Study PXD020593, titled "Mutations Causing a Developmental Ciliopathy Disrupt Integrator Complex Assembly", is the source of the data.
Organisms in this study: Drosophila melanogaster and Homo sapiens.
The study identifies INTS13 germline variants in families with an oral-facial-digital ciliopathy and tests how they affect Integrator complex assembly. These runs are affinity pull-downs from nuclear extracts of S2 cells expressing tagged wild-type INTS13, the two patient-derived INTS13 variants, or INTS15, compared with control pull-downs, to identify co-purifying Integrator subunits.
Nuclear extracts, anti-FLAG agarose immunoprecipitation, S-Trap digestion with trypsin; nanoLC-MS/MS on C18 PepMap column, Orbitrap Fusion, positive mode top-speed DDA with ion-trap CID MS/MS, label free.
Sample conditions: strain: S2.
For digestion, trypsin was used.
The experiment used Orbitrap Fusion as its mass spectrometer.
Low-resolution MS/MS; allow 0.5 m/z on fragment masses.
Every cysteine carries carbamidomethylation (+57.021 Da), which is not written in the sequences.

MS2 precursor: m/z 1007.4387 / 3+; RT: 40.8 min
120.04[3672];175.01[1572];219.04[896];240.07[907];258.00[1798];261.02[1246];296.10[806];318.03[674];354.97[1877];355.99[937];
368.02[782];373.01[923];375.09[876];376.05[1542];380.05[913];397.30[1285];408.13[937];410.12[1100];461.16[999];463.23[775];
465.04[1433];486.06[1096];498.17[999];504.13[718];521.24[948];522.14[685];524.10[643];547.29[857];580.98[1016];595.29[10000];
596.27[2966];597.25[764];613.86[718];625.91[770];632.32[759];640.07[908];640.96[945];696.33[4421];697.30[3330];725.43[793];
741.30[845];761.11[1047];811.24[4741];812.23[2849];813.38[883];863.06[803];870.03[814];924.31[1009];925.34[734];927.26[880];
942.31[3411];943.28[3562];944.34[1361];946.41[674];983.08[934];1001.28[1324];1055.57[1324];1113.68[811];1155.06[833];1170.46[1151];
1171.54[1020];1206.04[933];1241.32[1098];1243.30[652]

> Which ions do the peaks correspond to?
{"175.01": "y1", "498.17": "y4", "595.29": "y5", "696.33": "y6", "811.24": "y7", "942.31": "y8", "1055.57": "y9", "1170.46": "y10", "258.00": "b2", "373.01": "b3", "504.13": "b4", "761.11": "b6", "1241.32": "b10", "924.31": "y8-H2O", "354.97": "b3-H2O", "486.06": "b4-H2O", "1001.28": "prec-H2O 3+", "120.04": "immonium F", "596.27": "y5 M+1", "812.23": "y7 M+1", "1171.54": "y10 M+1"}

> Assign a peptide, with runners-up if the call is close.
{"EQDMQETTYDMEFMADLMDTPPLIR": "99%"}

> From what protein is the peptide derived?
116 kDa U5 small nuclear ribonucleoprotein component (Dmel\CG4849, Q9VAX8, Drosophila melanogaster), residues 108 to 132; the same sequence is also encoded elsewhere (other genes: 1).

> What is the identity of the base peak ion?
m/z 595.29 is due to y5, that is, the last 5 residues (PPLIR), charge 1+.